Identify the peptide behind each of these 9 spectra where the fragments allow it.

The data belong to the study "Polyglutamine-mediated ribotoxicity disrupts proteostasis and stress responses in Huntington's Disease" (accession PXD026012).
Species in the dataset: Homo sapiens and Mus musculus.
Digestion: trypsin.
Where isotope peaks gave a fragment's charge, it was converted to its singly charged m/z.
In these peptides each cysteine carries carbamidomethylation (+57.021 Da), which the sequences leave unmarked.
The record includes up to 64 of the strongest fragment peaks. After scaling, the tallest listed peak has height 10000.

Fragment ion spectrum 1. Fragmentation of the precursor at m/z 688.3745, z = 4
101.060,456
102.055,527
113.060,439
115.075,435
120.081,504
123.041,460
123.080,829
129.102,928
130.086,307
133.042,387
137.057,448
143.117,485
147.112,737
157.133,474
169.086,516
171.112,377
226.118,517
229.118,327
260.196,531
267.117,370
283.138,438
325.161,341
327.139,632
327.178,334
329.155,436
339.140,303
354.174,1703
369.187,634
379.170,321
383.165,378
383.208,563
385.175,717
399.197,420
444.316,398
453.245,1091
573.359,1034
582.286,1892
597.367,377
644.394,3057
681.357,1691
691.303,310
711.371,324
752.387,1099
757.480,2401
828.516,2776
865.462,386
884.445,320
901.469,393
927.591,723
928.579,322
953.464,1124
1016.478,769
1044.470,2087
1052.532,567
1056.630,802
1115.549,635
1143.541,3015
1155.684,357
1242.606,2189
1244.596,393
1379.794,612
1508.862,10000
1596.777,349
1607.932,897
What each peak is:
147.112  y1 +K
260.196  y2 +I
444.316  y4 +AL
573.359  y5 +E
644.394  y6 +A
757.480  y7 +L
828.516  y8 +A
927.591  y9 +V
1056.630  y10 +E
1155.684  y11 +V
1508.862  y16
1607.932  y17 +V
171.112  b2 +AV
597.367  b6
884.445  b9 +DDG
1044.470  b10 +C
1143.541  b11 +V
1242.606  b12 +V
129.102  y1-H2O
130.086  y1-NH3
953.464  b20-NH3 2+
143.117  a2
1016.478  a10
1115.549  a11
226.118  internal PGA
229.118  internal ID
283.138  internal PGAG
354.174  internal PGAGA
453.245  internal PGAGAV
102.055  Imm-E
133.042  Imm-C(cam)
Sequence: AVKNAIDDGCVVPGAGAVEVALAEALIK
Certainty: confident
Runners-up: none in contention
Mass error: +0.2 ppm | Neutral mass: 2749.469 Da

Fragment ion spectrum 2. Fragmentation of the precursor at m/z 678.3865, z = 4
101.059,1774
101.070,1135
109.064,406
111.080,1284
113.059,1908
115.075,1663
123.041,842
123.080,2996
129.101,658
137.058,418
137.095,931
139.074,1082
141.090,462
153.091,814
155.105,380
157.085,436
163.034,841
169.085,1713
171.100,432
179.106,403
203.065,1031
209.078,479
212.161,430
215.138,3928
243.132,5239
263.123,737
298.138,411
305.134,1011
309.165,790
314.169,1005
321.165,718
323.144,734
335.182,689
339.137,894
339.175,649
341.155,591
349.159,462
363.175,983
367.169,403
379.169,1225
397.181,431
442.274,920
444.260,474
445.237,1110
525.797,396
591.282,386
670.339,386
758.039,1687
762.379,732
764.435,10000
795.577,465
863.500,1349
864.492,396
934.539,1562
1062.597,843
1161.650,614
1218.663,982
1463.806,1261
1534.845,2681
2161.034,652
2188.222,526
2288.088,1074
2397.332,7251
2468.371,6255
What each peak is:
764.435  y6
863.500  y7 +V
934.539  y8 +A
1062.597  y9 +Q
1161.650  y10 +V
2397.332  y21
2468.371  y22 +A
243.132  b2 +LE
314.169  b3 +A
1218.663  b11-NH3
215.138  a2
298.138  internal EAP
101.070  Imm-Q
Sequence: LEAPLEELRALQSVVQAVPLHELR
Certainty: probable
Runners-up: none in contention
Mass error: -0.3 ppm | Neutral mass: 2709.517 Da

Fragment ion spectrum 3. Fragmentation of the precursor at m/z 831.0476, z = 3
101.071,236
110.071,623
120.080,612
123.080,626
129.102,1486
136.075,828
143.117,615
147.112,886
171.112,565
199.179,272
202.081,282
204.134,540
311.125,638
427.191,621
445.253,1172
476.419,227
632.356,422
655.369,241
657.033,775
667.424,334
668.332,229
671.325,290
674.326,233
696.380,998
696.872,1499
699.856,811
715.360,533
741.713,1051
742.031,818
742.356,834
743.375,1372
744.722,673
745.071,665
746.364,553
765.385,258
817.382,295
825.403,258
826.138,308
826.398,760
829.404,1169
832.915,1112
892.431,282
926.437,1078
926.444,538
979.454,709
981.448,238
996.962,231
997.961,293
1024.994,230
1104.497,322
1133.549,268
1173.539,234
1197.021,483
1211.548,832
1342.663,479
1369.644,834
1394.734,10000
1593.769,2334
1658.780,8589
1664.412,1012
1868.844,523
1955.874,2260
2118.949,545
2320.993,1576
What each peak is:
829.404  y8
926.444  y9 +P
1868.844  y17
1955.874  y18 +S
2118.949  y19 +Y
2320.993  y21 +DS
171.112  b2 +VA
926.437  y17-NH3 2+
143.117  a2
136.075  Imm-Y
Sequence: VADSYSNGYREPPEPDGWAGAPR
Certainty: probable
Runners-up: none in contention
Mass error: +0.4 ppm | Neutral mass: 2490.121 Da

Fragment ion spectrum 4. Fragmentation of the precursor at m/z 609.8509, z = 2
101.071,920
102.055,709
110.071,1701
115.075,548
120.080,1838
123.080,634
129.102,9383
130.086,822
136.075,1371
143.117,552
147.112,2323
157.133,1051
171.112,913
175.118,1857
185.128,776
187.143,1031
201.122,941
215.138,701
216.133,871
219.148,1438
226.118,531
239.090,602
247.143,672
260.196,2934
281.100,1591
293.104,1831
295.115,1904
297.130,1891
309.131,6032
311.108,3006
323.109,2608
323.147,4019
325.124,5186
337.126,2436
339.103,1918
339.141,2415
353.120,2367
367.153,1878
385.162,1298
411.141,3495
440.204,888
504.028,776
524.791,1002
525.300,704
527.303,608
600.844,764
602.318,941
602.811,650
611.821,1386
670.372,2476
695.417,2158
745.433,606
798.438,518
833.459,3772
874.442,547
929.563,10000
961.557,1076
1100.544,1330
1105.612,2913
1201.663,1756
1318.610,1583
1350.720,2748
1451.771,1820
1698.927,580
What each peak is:
175.118  y1 +R
833.459  y7
961.557  y8 +K
524.791  y9 2+ +S
1105.612  y10 +G
171.112  b2 +LG
798.438  b8
143.117  a2
600.844  precursor-H2O 2+
101.071  Imm-Q
120.080  Imm-F
Sequence: LGSKGNQIFVR
Certainty: possible
Runners-up: IGSKGNQIFVR [unlikely]
The I/L forms fit the peaks equally well.
Neutral mass: 1217.687 Da

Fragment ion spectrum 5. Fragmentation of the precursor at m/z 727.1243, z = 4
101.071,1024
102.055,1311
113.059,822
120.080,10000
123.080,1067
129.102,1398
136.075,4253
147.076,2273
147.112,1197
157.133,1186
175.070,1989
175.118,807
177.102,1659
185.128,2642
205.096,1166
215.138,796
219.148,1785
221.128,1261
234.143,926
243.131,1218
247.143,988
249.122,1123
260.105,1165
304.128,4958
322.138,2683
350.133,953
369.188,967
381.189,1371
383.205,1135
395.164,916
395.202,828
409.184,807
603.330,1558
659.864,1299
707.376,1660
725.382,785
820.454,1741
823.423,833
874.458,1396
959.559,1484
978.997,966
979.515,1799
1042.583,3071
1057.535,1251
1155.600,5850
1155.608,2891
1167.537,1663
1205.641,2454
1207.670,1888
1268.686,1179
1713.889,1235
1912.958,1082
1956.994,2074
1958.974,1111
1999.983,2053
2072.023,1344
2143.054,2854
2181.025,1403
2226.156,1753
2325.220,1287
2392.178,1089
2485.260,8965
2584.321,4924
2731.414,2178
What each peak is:
147.112  y1 +K
1042.583  y10
1205.641  y11 +Y
603.330  y11 2+
659.864  y12 2+ +I
1912.958  y18
1999.983  y19 +S
2226.156  y21 +IL
2325.220  y22 +V
2485.260  y23 +C
2584.321  y24 +V
2731.414  y25 +F
175.070  b2 +SS
322.138  b3 +F
129.102  y1-H2O
304.128  b3-H2O
147.076  a2
215.138  internal EL-CO
219.148  internal FV-CO
243.131  internal EL
247.143  internal FV
260.105  internal VC
395.202  internal LSHG
102.055  Imm-E
120.080  Imm-F
136.075  Imm-Y
Sequence: SSFVCVILSHGDEGVIYGTNGPVELKK
Certainty: probable
Runners-up: none in contention
Mass error: -0.4 ppm | Neutral mass: 2904.468 Da

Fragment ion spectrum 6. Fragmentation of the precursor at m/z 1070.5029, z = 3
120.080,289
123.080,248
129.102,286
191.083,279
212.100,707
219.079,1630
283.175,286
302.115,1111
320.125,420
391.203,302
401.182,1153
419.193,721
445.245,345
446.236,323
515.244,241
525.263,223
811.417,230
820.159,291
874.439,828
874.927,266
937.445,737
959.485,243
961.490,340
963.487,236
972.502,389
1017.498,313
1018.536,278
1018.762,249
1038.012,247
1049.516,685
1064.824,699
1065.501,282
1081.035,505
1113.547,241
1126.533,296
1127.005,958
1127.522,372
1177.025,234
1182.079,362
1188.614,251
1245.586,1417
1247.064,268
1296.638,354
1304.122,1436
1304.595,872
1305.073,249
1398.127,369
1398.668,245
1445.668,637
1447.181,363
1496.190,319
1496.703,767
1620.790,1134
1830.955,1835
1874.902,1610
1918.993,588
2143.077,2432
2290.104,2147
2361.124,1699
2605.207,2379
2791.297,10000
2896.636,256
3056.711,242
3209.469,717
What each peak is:
961.490  y8
874.439  y15 2+
959.485  y17 2+ +GI
1081.035  y19 2+ +QD
2290.104  y20 +E
2361.124  y21 +A
1245.586  y22 2+ +E
2605.207  y23 +D
2791.297  y24 +W
1445.668  y25 2+ +V
1496.190  y26 2+ +T
219.079  b2 +M[+15.9949]A
320.125  b3 +T
419.193  b4 +V
2143.077  y19-H2O
302.115  b3-H2O
401.182  b4-H2O
191.083  a2
1064.824  precursor-NH3 3+
3209.469  precursor
1496.703  y26 2+ M+1
Sequence: M[+15.9949]ATVWDEAEQDGIGEEVLKMSTEEIVQR
Certainty: probable
Runners-up: none in contention
Mass error: -1.1 ppm | Neutral mass: 3208.487 Da

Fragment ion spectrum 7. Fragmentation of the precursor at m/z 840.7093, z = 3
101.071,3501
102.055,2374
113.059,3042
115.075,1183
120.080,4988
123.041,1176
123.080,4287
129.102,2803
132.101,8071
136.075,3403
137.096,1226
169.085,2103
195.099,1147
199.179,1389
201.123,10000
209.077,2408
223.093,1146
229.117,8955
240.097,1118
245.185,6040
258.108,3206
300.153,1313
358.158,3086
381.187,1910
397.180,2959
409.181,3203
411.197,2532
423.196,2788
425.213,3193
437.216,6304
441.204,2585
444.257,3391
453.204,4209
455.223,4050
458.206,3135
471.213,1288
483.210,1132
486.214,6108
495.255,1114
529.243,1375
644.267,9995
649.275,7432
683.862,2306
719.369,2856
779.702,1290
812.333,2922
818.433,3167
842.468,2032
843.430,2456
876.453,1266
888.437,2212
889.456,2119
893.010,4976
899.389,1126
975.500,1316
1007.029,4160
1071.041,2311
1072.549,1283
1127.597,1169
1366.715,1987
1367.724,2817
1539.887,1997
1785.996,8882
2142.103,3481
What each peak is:
132.101  y1 +I
245.185  y2 +L
888.437  y8
229.117  b2 +DI
358.158  b3 +E
486.214  b4 +Q
649.275  b5 +Y
812.333  b6 +Y
899.389  b7 +S
201.123  a2
300.153  internal ADL
458.206  internal PM[+15.9949]NV
529.243  internal PM[+15.9949]NVA
644.267  internal PM[+15.9949]NVAD
101.071  Imm-Q
102.055  Imm-E
136.075  Imm-Y
Sequence: DIEQYYSTQIDEM[+15.9949]PM[+15.9949]NVADLI
Certainty: probable
Runners-up: none in contention
Mass error: -0.9 ppm | Neutral mass: 2519.106 Da

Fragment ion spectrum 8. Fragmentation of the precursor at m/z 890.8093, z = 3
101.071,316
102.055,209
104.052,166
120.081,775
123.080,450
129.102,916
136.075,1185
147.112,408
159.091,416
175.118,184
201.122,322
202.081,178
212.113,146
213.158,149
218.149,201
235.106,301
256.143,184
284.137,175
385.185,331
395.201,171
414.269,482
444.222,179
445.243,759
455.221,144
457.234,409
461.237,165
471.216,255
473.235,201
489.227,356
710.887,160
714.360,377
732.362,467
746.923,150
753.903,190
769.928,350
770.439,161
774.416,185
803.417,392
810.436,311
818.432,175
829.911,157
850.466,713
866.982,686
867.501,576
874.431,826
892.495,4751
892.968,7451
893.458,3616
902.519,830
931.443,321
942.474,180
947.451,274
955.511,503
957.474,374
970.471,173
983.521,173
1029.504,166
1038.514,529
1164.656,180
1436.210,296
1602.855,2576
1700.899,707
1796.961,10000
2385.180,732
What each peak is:
147.112  y1 +K
414.269  y4 +PGL
1164.656  y13
1602.855  y17
850.466  y18 2+ +P
1796.961  y19 +P
129.102  y1-H2O
202.081  internal GSG
385.185  internal PWT
445.243  internal SFLP
732.362  internal PWTSFL
104.052  Imm-M
120.081  Imm-F
159.091  Imm-W
Sequence: AAPWTSFLPPPPPM[+15.9949]PGSGLGPGKPGLK
Certainty: possible
Runners-up: none in contention
Neutral mass: 2669.406 Da

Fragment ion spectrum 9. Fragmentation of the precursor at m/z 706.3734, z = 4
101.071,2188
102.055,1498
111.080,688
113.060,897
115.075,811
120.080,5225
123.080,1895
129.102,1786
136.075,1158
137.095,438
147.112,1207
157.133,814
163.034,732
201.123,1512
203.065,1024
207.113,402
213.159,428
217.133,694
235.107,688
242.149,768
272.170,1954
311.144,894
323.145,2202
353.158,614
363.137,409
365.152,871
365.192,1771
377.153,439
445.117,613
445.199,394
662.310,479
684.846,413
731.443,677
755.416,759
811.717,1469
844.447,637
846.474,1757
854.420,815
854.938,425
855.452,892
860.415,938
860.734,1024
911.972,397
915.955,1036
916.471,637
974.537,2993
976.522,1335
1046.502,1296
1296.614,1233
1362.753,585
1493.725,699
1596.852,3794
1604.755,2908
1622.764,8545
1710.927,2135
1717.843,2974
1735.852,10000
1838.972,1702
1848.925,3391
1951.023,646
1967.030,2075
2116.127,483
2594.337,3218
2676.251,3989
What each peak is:
147.112  y1 +K
731.443  y6
846.474  y7 +D
974.537  y8 +Q
2594.337  y23
1493.725  b14
1622.764  b15 +E
1735.852  b16 +L
1848.925  b17 +L
1046.502  b19 2+ +QD
129.102  y1-H2O
1604.755  b15-H2O
1717.843  b16-H2O
915.955  b17-H2O 2+
916.471  b17-NH3 2+
102.055  a1
201.123  a2
242.149  internal LQ
101.071  Imm-Q
Sequence: EVADEVTRPRPAGDELLQDIQVMLK
Certainty: probable
Runners-up: none in contention
Mass error: +0.0 ppm | Neutral mass: 2821.464 Da